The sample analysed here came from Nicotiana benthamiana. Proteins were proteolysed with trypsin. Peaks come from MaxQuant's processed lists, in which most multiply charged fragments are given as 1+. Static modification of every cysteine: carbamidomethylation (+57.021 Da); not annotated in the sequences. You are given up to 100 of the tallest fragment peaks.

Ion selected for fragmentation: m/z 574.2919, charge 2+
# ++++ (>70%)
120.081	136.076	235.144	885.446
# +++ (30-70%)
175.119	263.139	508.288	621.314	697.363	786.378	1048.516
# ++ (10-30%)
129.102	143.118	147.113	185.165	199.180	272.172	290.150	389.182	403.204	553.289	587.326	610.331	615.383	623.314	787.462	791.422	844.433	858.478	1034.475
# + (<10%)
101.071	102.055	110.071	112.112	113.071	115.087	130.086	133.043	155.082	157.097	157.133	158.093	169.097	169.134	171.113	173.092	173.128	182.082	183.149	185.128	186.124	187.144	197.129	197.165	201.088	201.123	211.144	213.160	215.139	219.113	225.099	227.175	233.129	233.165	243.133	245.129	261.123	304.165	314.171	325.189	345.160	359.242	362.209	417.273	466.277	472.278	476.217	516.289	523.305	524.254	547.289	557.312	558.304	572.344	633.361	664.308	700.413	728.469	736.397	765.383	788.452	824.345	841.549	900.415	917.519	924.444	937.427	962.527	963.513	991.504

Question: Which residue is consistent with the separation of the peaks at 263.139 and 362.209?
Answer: The gap comes to 99.070. The residue that fits is valine (V), residue mass 99.068.

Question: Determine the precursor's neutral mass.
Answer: That works out to 1146.569 Da: (m/z − 1.00728) × 2.

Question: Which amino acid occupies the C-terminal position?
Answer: Arginine (R).

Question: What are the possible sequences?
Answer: VYVYDGLYR
Confidence in the match: 99%
Other possibilities: none in contention

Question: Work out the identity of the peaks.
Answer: [(885.446, "y7"), (136.076, "imm. Y"), (235.144, "a2"), (786.378, "y6"), (263.139, "b2"), (175.119, "y1"), (508.288, "y4"), (1048.516, "y8"), (623.314, "y5"), (245.129, "b2-H2O"), (158.093, "y1-NH3"), (362.209, "b3")]